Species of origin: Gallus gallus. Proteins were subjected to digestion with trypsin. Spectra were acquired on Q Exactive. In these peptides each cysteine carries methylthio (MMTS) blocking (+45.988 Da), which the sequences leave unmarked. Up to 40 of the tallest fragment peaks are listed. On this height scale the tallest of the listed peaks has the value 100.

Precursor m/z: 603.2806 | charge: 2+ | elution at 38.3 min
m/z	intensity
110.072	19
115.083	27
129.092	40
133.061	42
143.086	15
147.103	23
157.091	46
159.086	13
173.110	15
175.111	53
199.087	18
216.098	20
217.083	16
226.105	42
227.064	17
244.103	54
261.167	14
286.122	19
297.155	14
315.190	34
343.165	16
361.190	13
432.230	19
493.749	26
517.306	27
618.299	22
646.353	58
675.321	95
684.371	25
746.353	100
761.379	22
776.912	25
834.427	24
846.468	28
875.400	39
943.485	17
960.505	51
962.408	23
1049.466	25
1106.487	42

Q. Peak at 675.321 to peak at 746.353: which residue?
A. The spacing comes out at 71.032. That corresponds to alanine (A), residue mass 71.037.

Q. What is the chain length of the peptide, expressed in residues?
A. It contains 12 residues.

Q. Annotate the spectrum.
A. {"y5": 618.299, "y6": 675.321, "y7": 746.353, "y8": 875.400, "y10": 1049.466, "y11": 1106.487}

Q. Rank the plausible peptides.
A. VGSSEAGGEAWR
Confidence: confident
Other contenders: none in contention
Apparently also in the isolation window: DQNTVETLQR/2 at m/z 602.30, with y4 517.306, y5 646.353, y7 846.468, y8 960.505